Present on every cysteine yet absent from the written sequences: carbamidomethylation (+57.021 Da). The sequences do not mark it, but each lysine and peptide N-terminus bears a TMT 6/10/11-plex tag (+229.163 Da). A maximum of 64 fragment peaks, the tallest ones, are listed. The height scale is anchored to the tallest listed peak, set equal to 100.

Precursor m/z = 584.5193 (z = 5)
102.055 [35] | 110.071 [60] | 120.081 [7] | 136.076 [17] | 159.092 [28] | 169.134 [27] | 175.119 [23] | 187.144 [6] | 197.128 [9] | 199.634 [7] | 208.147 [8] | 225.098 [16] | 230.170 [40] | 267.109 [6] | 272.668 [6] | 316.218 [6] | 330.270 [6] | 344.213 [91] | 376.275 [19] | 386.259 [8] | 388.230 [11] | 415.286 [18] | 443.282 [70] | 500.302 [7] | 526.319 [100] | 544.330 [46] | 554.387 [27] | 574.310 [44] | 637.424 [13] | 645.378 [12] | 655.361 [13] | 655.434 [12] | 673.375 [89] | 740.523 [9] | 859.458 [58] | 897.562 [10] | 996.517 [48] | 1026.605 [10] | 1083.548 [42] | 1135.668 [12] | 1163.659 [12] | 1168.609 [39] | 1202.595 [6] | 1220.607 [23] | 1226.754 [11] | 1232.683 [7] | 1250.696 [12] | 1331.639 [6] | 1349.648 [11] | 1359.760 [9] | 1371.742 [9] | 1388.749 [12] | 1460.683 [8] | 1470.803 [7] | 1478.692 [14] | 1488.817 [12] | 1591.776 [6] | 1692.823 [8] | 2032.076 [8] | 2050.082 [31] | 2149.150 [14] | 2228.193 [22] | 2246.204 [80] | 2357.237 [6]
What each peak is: y1 +R 175.119 | y3 +NV 388.230 | y4 +W 574.310 | y6 +WV 859.458 | y7 +H 996.517 | y8 +S 1083.548 | y9 +H 1220.607 | y10 +E 1349.648 | y11 +E 1478.692 | y12 +L 1591.776 | y13 +T 1692.823 | y14 +K 2050.082 | y15 +V 2149.150 | b1 +N 344.213 | b2 +V 443.282 | b3 +T 544.330 | b4 +E 673.375 | b7 +PVK 1226.754 | b15 2246.204 | y9-H2O 1202.595 | y10-H2O 1331.639 | y11-H2O 1460.683 | y14-H2O 2032.076 | y17-H2O 2357.237 | b3-H2O 526.319 | b4-H2O 655.361 | b15-H2O 2228.193 | a1 316.218 | a2 415.286 | a4 645.378 | internal-PV-CO 169.134 | internal-PV 197.128 | internal-HS 225.098 | internal-EH 267.109 | internal-PVK 554.387 | internal-PVKT 655.434 | internal-PVKTLE 897.562 | E immonium 102.055 | H immonium 110.071 | W immonium 159.092 | tag ion 230.170
Top hit: NVTEPVKTLEEHSHWVWNVR [99%]
Calculated mass: 2917.5605 Da; Precursor mass error: -0.1 ppm; Explained intensity: 83%; Bonds covered: 18 of 19; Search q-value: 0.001; Protein's organism: Homo sapiens; Observed mass: 2917.560 Da

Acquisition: Origin (species): Homo sapiens. Sample conditions: material: esophageal biopsy; multiplexed: Barrett's esophagus, paired adjacent normal and non-Barrett's control biopsies. Proteins were subjected to digestion with trypsin. Spectra from Q Exactive HF-X. Fragments with a clear isotope pattern were recalculated as singly charged ions.